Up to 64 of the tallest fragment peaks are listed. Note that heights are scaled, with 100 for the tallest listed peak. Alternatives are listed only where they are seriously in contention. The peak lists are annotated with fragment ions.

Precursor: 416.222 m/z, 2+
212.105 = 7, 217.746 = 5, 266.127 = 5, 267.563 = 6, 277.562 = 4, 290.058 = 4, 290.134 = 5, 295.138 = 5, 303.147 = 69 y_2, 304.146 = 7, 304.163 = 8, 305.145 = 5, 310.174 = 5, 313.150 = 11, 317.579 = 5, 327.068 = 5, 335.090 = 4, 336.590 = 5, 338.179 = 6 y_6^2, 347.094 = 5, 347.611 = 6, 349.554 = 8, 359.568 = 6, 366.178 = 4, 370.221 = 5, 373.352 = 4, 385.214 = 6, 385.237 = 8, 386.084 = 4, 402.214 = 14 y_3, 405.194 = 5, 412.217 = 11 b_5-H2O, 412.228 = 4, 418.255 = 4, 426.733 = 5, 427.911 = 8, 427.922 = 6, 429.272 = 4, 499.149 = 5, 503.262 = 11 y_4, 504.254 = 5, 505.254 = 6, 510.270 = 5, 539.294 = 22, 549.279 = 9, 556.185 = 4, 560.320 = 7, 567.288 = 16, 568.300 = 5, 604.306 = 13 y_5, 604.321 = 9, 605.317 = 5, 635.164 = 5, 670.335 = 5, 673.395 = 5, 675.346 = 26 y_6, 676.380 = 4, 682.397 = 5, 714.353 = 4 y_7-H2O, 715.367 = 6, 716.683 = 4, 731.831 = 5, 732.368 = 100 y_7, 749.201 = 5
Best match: VGATTVHF - 99%
Elemental formula: C38H58N10O11 | Calculated mass: 830.4287 Da | Explained intensity: 43% | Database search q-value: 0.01

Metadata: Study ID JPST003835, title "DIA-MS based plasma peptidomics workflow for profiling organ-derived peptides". The sample is from Mus musculus. Endogenous peptide extraction from mouse plasma (6 µL equivalent) and organs (400 µg equivalent); timsTOF HT LC-MS with DDA and DIA acquisition; some liver DDA runs compare precursor charge ranges 1-5 and 2-5. The sample: material: plasma; extract: endogenous peptide extract. Protease: none. Instrument for these spectra: timsTOF HT.